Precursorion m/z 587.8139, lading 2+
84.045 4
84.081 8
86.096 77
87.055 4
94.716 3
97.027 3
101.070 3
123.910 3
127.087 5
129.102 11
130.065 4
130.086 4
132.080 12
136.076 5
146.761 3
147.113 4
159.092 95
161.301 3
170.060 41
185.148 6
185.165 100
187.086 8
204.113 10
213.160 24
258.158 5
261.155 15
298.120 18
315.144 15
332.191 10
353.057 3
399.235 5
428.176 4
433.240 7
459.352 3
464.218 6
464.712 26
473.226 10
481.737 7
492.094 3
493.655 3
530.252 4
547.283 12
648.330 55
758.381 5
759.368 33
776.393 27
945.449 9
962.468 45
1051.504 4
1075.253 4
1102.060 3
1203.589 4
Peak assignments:
y1 +K: 147.113
y2 +N: 261.155
y3 +A: 332.191
y4 +T: 433.240
y5 +N: 547.283
y6 +T: 648.330
y7 +Q: 776.393
y8 +W: 962.468
y8^2: 481.737
b2 +LV: 213.160
b3 +W: 399.235
y1-H2O: 129.102
y1-NH3: 130.086
y5-NH3: 530.252
y7-H2O: 758.381
y7-NH3: 759.368
y8-NH3: 945.449
y8-NH3^2: 473.226
a2: 185.165
int. WQ: 315.144
Imm-Q-NH3: 84.045
Imm-K-NH3: 84.081
Imm-L/I: 86.096
Imm-N: 87.055
Imm-Q: 101.070
Imm-W: 159.092
Best match: LVWQTNTANK
Est. probability: 99%
Other contenders: none
Formula: C52H83N15O16
Theoretical neutral mass: 1173.6142 Da
Matched intensity: 75%
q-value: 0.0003
Observed mass: 1173.613 Da

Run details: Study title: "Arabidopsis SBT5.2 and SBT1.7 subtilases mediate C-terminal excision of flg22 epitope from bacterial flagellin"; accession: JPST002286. Recorded for this sample: organism: Arabidopsis thaliana; strain: Columbia; material: native 2D gel piece of submerged culture medium; genotype: wild type; medium: B5 liquid medium with 1% sucrose; extract: in-gel Lys-C/trypsin digest. Enzyme used for proteolysis: trypsin. How were the spectra acquired? On Q Exactive, using HCD.